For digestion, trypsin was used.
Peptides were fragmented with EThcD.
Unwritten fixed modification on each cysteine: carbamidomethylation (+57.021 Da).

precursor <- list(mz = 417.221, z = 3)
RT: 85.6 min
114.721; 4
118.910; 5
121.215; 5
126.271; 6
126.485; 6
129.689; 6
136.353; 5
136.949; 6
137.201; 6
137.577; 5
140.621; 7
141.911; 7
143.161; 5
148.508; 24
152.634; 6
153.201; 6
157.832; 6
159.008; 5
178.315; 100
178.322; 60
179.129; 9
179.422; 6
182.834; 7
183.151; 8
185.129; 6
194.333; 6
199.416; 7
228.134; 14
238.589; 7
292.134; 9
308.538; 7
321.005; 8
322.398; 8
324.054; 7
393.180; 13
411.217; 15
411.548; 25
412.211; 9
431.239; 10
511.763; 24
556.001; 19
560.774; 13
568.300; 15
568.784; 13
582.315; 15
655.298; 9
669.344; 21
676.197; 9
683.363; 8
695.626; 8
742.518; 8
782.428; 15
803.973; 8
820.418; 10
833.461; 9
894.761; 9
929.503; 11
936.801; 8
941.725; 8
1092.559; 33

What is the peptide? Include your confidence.
LNWHTLFYR (99%)

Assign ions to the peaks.
228.134 (b2), 411.217 (precursor-H2O^3+), 411.548 (precursor-NH3^3+), 431.239 (c3), 511.763 (y7^2+), 560.774 (z8^2+), 568.300 (c4), 568.784 (y8^2+), 582.315 (z4), 669.344 (c5), 683.363 (z5), 782.428 (c6), 820.418 (z6), 929.503 (c7), 1092.559 (c8)